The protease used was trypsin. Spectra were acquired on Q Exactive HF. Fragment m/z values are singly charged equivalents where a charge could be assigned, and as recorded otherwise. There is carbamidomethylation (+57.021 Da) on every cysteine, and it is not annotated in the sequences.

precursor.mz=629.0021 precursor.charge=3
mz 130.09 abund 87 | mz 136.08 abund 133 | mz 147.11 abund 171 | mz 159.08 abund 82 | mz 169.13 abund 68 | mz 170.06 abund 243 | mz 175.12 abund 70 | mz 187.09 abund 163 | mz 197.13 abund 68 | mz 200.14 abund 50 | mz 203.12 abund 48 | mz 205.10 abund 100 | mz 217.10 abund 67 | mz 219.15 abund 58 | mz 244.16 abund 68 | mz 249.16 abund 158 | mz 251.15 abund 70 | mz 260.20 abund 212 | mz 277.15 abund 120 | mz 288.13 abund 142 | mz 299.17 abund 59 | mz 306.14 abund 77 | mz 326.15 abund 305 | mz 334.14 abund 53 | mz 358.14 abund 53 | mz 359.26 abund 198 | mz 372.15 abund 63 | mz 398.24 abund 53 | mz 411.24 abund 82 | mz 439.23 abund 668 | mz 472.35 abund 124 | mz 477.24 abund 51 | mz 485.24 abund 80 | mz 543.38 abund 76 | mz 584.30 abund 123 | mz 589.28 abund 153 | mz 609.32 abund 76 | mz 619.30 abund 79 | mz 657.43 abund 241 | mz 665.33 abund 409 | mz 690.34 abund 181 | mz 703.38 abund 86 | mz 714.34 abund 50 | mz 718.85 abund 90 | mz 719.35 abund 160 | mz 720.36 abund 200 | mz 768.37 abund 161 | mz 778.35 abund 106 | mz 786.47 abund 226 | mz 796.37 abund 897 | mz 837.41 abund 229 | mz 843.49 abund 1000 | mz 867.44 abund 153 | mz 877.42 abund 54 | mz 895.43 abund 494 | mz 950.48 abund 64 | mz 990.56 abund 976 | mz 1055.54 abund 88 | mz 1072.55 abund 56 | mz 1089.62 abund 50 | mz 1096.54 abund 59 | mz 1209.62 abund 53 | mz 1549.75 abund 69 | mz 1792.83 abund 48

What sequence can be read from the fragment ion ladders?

Precursor at m/z 629.0021 and 3+, hence neutral mass 1883.984 Da.

y ladder from the C-terminus, baseline water + proton = 19.018:
y1 147.11: +128.09 = K
y2 260.20: +113.09 = L/I
y3 359.26: +99.06 = V
y4 472.35: +113.09 = L/I
y5 543.38: +71.03 = A
y6 657.43: +114.05 = N
y7 786.47: +129.04 = E
y8 843.49: +57.02 = G
y9 990.56: +147.07 = F
y10 1089.62: +99.06 = V
Beyond the last y ion, up to the whole peptide (MH+): 795.37 = an unread stretch

Starting from a proton (1.007), the b series reads from the N-terminus:
b(n) 326.15: +325.14 = an unread stretch
b(n) 439.23: +113.08 = L/I
b(n) 665.33: +226.10 = a gap that fits E + P (order open)
b(n) 796.37: +131.04 = M
b(n) 895.43: +99.06 = V

Sequence with mass gaps: [325.14 Da]L[226.10 Da]MVFGENALVLK. I and L are not distinguished.

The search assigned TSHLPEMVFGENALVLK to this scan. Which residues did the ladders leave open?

325.14 = TSH (calculated 325.139)
226.10 = PE (calculated 226.095)
Calculated mass 1883.982 Da; observed 1883.984 Da.

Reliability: firm, 99%
What each peak is: 130.09: y1-NH3, 147.11: y1, 205.10: int FG, 251.15: int HL, 260.20: y2, 299.17: int NAL, 326.15: b3, 334.14: int FGE, 358.14: int PEM, 359.26: y3, 372.15: int GENA, 398.24: int NALV, 411.24: a4, 439.23: b4, 472.35: y4, 477.24: int HLPE, 543.38: y5, 657.43: y6, 665.33: b6, 768.37: a7, 778.35: b7-H2O, 786.47: y7, 796.37: b7, 843.49: y8, 867.44: a8, 877.42: b8-H2O, 895.43: b8, 990.56: y9, 1089.62: y10